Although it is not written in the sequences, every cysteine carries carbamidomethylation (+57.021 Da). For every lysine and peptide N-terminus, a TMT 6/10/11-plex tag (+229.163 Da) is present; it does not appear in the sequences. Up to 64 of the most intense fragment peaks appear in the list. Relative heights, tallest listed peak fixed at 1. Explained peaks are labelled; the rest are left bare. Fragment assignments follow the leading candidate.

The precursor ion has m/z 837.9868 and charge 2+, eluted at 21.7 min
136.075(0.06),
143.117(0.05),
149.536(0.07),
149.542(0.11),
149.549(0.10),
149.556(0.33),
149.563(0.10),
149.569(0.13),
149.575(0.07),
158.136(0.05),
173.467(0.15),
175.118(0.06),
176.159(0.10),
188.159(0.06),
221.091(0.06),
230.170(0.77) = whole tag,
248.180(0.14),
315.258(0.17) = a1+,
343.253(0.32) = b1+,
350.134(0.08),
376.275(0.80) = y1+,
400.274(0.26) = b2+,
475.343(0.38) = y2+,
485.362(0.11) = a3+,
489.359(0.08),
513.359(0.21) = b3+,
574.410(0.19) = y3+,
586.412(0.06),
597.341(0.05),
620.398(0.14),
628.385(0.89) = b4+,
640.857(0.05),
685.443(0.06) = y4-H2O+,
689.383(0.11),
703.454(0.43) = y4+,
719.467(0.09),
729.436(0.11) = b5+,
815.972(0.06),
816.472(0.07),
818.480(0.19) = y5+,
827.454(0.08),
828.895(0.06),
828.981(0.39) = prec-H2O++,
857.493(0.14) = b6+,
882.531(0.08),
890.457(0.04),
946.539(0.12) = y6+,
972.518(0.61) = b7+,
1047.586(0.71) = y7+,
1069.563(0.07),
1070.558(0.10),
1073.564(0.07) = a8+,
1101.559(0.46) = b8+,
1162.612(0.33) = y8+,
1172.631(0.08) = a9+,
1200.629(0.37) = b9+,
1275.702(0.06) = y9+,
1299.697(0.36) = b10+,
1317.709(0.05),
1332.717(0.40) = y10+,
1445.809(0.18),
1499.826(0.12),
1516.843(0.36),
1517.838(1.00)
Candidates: {"LGIDTQDEVVK": 0.99}
Modifications: only the fixed ones
Precursor mass error: -0.9 ppm
Explained intensity: 66%
Bonds covered: 10 of 10
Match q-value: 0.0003
Observed mass: 1673.959 Da
Order taken from the database: none

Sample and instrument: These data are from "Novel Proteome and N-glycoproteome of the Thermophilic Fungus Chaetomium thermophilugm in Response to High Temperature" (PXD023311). Organism of origin: Thermochaetoides thermophila. Experimental condition: strain: CGMCC 3.17990; material: mycelium; medium: CCM medium; time: 3 days growth; temperature: 30, 50 and 55 °C mixed in one TMT set; fraction: 8. Proteolytic enzyme: trypsin. The instrument in this experiment was Q Exactive Plus; ions were fragmented by HCD.